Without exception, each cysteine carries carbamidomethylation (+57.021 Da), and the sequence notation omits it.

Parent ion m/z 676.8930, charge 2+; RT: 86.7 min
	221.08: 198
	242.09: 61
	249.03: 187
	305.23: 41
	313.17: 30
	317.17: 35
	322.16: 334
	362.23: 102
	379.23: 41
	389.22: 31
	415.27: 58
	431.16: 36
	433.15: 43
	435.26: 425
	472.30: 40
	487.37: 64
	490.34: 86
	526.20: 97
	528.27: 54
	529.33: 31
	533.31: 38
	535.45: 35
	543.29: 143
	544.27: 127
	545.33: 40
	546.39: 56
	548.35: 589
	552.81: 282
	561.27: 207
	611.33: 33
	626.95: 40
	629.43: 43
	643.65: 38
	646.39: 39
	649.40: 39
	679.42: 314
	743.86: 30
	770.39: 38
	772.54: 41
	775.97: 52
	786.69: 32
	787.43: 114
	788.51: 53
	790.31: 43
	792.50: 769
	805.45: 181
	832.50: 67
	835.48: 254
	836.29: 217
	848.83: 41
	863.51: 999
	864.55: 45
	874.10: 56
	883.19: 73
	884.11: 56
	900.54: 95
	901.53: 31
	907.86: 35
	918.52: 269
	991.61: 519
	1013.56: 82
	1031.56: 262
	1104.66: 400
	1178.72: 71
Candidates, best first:
1. TFLQALMLLFR: 99%
Modified residues: none; Monoisotopic mass: 1351.7686 Da; Backbone bonds with an ion: 9 of 10; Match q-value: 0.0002; Precursor neutral mass: 1351.771 Da
Explained peaks: 221.08 (a2), 249.03 (b2), 305.23 (y2-NH3), 322.16 (y2), 362.23 (b3), 435.26 (y3), 472.30 (b4-H2O), 490.34 (b4), 533.31 (a5), 543.29 (b5-H2O), 548.35 (y4), 552.81 (y9(2+)), 561.27 (b5), 646.39 (a6), 679.42 (y5), 787.43 (b7-H2O), 792.50 (y6), 805.45 (b7), 863.51 (y7), 864.55 (y7 isotope), 900.54 (b8-H2O), 918.52 (b8), 991.61 (y8), 1013.56 (b9-H2O), 1031.56 (b9), 1104.66 (y9), 1178.72 (b10)

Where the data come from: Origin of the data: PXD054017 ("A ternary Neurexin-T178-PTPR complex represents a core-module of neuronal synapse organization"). Species in the dataset: Mus musculus and Rattus norvegicus. Sample details: material: brain membrane fraction; treatment: affinity purification with anti-NRX1-3; method: Orbitrap Elite, CID top10. Digest: trypsin. Precursors were fragmented using CID. Low-resolution MS/MS; allow 0.5 m/z on fragment masses.